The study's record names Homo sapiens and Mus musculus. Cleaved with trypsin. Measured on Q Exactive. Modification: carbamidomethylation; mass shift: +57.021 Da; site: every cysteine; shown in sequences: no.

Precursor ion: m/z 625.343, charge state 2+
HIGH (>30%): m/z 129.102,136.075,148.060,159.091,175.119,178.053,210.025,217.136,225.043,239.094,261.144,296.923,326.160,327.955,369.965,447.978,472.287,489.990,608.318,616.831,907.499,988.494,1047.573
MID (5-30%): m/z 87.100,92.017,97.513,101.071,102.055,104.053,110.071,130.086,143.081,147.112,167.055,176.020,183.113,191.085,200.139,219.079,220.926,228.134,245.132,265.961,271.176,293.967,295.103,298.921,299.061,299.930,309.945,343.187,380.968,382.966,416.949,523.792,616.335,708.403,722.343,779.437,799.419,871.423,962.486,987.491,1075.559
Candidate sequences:
1. WRQAGLSYIR: firm, 99%
Modified residues: none
Formula: C57H88N18O14
Explained intensity: 30%
Bonds covered: 6 of 9
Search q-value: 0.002
Peptide ends: one end was not made by the enzyme
Order not shown by the fragments: W1-R2, G5-S7
Annotated peaks: 101.071 imm Q; 136.075 imm Y; 159.091 imm W; 175.119 y1; 271.176 y2-17; 326.160 b2-17; 343.187 b2; 523.792 y9-17^2; 616.335 precursor-18^2; 616.831 precursor-17^2; 708.403 y6; 779.437 y7; 799.419 b7; 907.499 y8; 962.486 b8; 1047.573 a9; 1075.559 b9